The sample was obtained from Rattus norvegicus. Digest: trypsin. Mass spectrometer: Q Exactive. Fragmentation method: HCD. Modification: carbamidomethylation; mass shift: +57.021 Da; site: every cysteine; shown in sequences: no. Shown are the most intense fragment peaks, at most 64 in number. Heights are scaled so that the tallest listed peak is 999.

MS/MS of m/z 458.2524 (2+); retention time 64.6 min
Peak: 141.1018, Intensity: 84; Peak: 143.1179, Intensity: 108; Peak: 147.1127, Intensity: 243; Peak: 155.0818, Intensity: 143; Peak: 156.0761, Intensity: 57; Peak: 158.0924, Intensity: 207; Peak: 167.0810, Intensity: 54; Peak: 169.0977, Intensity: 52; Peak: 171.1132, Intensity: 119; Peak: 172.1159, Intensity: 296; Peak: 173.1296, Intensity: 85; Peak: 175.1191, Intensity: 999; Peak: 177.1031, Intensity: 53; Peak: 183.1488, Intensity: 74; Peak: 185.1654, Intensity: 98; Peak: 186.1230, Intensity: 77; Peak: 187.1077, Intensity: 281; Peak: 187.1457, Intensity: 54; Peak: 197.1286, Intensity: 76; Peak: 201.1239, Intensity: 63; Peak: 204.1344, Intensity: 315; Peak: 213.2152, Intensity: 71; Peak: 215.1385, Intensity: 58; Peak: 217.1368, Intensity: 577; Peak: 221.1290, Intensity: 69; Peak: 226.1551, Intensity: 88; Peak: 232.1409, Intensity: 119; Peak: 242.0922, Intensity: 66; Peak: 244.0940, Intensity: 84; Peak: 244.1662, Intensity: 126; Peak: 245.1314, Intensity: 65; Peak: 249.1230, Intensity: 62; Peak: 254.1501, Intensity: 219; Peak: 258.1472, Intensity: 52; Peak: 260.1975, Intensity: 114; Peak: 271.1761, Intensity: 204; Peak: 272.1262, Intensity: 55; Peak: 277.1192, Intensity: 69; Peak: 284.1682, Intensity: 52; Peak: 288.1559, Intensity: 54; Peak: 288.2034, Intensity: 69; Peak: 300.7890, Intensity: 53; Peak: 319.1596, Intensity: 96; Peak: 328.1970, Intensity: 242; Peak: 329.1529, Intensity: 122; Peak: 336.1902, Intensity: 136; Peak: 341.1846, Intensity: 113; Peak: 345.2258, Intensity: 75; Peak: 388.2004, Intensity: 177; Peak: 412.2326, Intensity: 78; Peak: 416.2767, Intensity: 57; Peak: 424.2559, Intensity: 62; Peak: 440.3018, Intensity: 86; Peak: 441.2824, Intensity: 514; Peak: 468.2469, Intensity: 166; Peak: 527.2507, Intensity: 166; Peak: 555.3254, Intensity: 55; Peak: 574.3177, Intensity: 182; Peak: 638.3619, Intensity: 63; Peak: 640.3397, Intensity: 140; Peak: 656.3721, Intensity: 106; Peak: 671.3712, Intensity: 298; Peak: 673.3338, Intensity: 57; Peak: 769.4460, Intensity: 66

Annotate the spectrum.
* 147.1127 = y1+
* 186.1230 = y2-H2O+
* 187.1077 = y2-NH3+
* 204.1344 = y2+
* 217.1368 = a2+
* 245.1314 = b2+
* 254.1501 = internal-PGV
* 272.1262 = internal-VDG
* 319.1596 = y3+
* 336.1902 = y7++
* 468.2469 = internal-PGVVD
* 574.3177 = y6+
* 671.3712 = y7+

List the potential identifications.
MIPGVVDGK - high

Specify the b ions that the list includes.
b2.

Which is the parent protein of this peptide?
Pyrethroid hydrolase Ces2a (Ces2a, Q8K3R0), residues 308 to 316; it is shared, with other genes numbering 2.